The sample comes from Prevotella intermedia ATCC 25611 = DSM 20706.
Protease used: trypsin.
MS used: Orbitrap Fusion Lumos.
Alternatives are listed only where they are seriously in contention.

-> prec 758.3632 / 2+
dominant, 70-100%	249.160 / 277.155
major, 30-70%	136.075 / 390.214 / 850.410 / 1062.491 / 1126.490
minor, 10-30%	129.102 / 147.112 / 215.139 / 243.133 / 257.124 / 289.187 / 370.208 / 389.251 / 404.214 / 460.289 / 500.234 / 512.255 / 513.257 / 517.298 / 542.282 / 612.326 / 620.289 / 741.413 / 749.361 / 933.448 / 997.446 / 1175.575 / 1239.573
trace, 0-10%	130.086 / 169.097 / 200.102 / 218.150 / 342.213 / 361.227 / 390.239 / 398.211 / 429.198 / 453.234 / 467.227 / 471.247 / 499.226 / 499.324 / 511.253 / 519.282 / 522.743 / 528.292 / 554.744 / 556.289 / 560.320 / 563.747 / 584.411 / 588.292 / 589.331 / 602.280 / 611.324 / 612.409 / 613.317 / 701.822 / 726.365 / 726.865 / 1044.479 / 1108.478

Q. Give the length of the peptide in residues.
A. 13 residues long.

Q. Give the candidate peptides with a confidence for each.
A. LYIEM(+15.99)TC(+57.02)EAGGKK
Posterior probability: 99%
Other candidates: -

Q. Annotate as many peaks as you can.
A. {"y1": 147.112, "y4": 389.251, "y5": 460.289, "y6": 589.331, "y7": 749.361, "y8": 850.410, "y9": 997.446, "y9(2+)": 499.226, "y10": 1126.490, "y10(2+)": 563.747, "y11": 1239.573, "y11(2+)": 620.289, "y12(2+)": 701.822, "b2": 277.155, "b3": 390.239, "b4": 519.282, "y1-H2O": 129.102, "y1-NH3": 130.086, "y9-CH4SO": 933.448, "y9-CH4SO(2+)": 467.227, "y10-CH4SO": 1062.491, "y10-H2O": 1108.478, "y10-H2O(2+)": 554.744, "y11-CH4SO": 1175.575, "y11-CH4SO(2+)": 588.292, "a2": 249.160, "precursor-CH4SO(2+)": 726.365, "int IE-CO": 215.139, "int IE": 243.133, "Imm-Y": 136.075, "precursor-CH4SO(2+) isotope": 726.865}

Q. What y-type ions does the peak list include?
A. y1, y4, y5, y6, y7, y8, y9, y10, y11 and y12.

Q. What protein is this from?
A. UPF0597 protein CLI71_04110 (CLI71_04110, A0A2A6EGP1), residues 125 to 137 (shared; other genes: 11).

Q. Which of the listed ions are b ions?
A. b2, b3 and b4.